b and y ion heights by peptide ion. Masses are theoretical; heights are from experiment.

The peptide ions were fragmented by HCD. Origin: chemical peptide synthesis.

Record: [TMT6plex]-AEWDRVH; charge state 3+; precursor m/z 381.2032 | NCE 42
156.077	100	y(1)
206.127	4	y(3)²⁺
255.145	12	y(2)
301.207	84	b(1)
411.246	15	y(3)
430.250	50	b(2)
444.232	8	b(5)²⁺
526.273	21	y(4)
616.329	7	b(3)
712.353	7	y(5)
731.356	12	b(4)

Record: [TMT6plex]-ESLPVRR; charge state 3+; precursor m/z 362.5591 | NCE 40
175.119	100	y(1)
264.174	15	y(4)²⁺
331.220	25	y(2)
359.213	73	b(1)
364.232	7	y(6)²⁺
430.288	4	y(3)
446.245	71	b(2)
527.341	9	y(4)
559.329	15	b(3)

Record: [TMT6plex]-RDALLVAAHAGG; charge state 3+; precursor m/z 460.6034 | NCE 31
133.061	3	y(2)
204.098	6	y(3)
251.153	3	b(2)²⁺
341.157	3	y(4)
343.213	1	b(4)²⁺
399.755	4	b(5)²⁺
412.194	1	y(5)
449.290	11	b(6)²⁺
483.231	1	y(6)
484.808	39	b(7)²⁺
520.327	100	b(8)²⁺
582.299	2	y(7)
588.856	5	b(9)²⁺
798.503	1	b(5)
968.609	2	b(7)
1039.646	5	b(8)

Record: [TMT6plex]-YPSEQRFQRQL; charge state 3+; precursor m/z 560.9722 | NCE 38
132.102	12	y(1)
393.234	100	b(1)
416.262	12	y(3)
424.248	4	y(6)²⁺
488.278	100	y(7)²⁺
490.286	4	b(2)
495.764	24	b(6)²⁺
544.320	16	y(4)
569.298	8	b(7)²⁺
577.318	36	b(3)
596.315	4	y(9)²⁺
633.327	28	b(8)²⁺
644.841	48	y(10)²⁺
691.389	32	y(5)
706.361	80	b(4)
711.378	16	b(9)²⁺
834.419	4	b(5)

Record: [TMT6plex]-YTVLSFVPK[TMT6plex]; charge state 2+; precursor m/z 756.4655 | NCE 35
376.276	7	y(1)
393.234	19	b(1)
473.328	100	y(2)
494.281	17	b(2)
572.397	9	y(3)
593.350	16	b(3)
706.434	12	b(4)
719.465	4	y(4)
793.466	8	b(5)
806.497	8	y(5)
919.581	4	y(6)
940.534	6	b(6)
1018.650	2	y(7)
1039.603	9	b(7)
1119.698	2	y(8)

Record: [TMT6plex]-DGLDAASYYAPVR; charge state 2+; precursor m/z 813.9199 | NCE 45
175.119	81	y(1)
274.187	4	y(2)
345.197	52	b(1)
371.240	32	y(3)
402.219	37	b(2)
428.222	4	y(7)²⁺
442.277	17	y(4)
515.303	18	b(3)
605.341	8	y(5)
630.330	100	b(4)
701.367	42	b(5)
768.404	5	y(6)
772.404	32	b(6)
855.436	3	y(7)
859.436	32	b(7)
926.473	3	y(8)
997.510	23	y(9)
1022.499	7	b(8)
1112.537	3	y(10)
1185.562	2	b(9)
1282.643	7	y(12)

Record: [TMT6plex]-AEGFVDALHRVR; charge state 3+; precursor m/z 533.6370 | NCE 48
175.119	72	y(1)
274.187	29	y(2)
284.177	16	y(4)²⁺
301.207	29	b(1)
340.719	6	y(5)²⁺
376.238	30	y(6)²⁺
430.250	48	b(2)
433.751	2	y(7)²⁺
487.271	100	b(3)
567.347	7	y(4)
585.331	2	y(10)²⁺
634.340	59	b(4)
680.431	2	y(5)
733.408	6	b(5)
751.469	6	y(6)
848.435	34	b(6)
866.495	2	y(7)
919.472	5	b(7)

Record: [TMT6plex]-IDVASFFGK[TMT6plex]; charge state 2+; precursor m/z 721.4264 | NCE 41
343.254	20	b(1)
376.276	16	y(1)
433.297	29	y(2)
458.281	100	b(2)
557.350	24	b(3)
580.366	24	y(3)
628.387	22	b(4)
715.419	20	b(5)
727.434	15	y(4)
814.466	16	y(5)
862.487	8	b(6)
885.503	13	y(6)
984.572	8	y(7)
1009.556	5	b(7)
1066.577	2	b(8)
1099.599	8	y(8)

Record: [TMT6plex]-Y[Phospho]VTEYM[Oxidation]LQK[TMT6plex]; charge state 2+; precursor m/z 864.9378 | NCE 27
376.276	100	y(1)
473.200	56	b(1)
504.334	38	y(2)
572.268	40	b(2)
617.418	34	y(3)
673.316	15	b(3)
764.454	24	y(4)
802.359	48	b(4)
927.517	32	y(5)
965.422	24	b(5)
1056.560	10	y(6)
1112.457	16	b(6)
1157.607	15	y(7)
1225.541	9	b(7)
1256.676	10	y(8)
1353.600	12	b(8)

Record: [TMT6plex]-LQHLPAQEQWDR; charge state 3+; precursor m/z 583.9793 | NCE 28
175.119	19	y(1)
290.146	2	y(2)
304.690	79	b(3)²⁺
343.254	3	b(1)
361.232	47	b(4)²⁺
409.758	4	b(5)²⁺
431.196	2	y(6)²⁺
445.276	8	b(6)²⁺
471.313	25	b(2)
476.225	5	y(3)
509.306	3	b(7)²⁺
515.241	100	y(8)²⁺
571.783	12	y(9)²⁺
573.827	5	b(8)²⁺
604.284	7	y(4)
608.372	80	b(3)
721.456	54	b(4)
733.326	11	y(5)
788.409	3	b(11)²⁺
861.385	13	y(6)
932.422	13	y(7)
1029.475	86	y(8)

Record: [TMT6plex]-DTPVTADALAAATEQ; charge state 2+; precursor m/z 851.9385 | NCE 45
147.076	26	y(1)
276.119	2	y(2)
345.197	31	b(1)
377.167	1	y(3)
446.245	46	b(2)
543.298	3	b(3)
642.366	100	b(4)
743.414	25	b(5)
814.451	8	b(6)
929.478	66	b(7)
1000.515	41	b(8)
1113.599	4	b(9)
1184.636	1	b(10)

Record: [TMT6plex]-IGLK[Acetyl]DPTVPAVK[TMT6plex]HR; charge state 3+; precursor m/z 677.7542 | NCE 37
175.119	26	y(1)
312.178	5	y(2)
342.236	4	b(4)²⁺
343.254	21	b(1)
399.750	3	b(5)²⁺
400.276	18	b(2)
448.276	2	b(6)²⁺
468.801	50	y(6)²⁺
498.800	3	b(7)²⁺
513.360	19	b(3)
518.335	10	y(7)²⁺
568.859	3	y(8)²⁺
617.385	84	y(9)²⁺
669.436	4	y(3)
674.899	2	y(10)²⁺
683.465	18	b(4)
759.951	3	y(11)²⁺
768.504	3	y(4)
798.492	100	b(5)
839.541	5	y(5)
845.004	4	y(13)²⁺
860.542	3	b(12)²⁺
929.072	4	b(13)²⁺
936.594	66	y(6)
996.593	8	b(7)
1035.662	6	y(7)
1095.661	2	b(8)
1136.710	5	y(8)
1233.763	9	y(9)
1348.790	2	y(10)

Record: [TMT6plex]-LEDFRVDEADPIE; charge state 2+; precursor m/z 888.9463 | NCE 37
148.060	2	y(1)
261.145	4	y(2)
343.254	9	b(1)
358.197	10	y(3)
472.297	8	b(2)
473.224	1	y(4)
495.285	1	b(6)²⁺
552.798	26	b(7)²⁺
587.324	53	b(3)
617.319	11	b(8)²⁺
652.838	7	b(9)²⁺
710.351	100	b(10)²⁺
734.392	3	b(4)
758.878	7	b(11)²⁺
815.420	2	b(12)²⁺
1104.589	1	b(7)
1190.569	6	y(10)
1419.695	3	b(10)

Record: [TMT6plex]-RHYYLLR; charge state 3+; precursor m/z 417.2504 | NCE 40
175.119	100	y(1)
193.639	6	b(1)²⁺
262.169	9	b(2)²⁺
288.203	13	y(2)
343.700	16	b(3)²⁺
386.271	11	b(1)
401.287	20	y(3)
425.232	21	b(4)²⁺
432.740	3	y(6)²⁺
481.774	3	b(5)²⁺
523.330	5	b(2)
538.316	2	b(6)²⁺
564.350	37	y(4)
686.394	4	b(3)
727.414	22	y(5)
849.457	4	b(4)
864.473	8	y(6)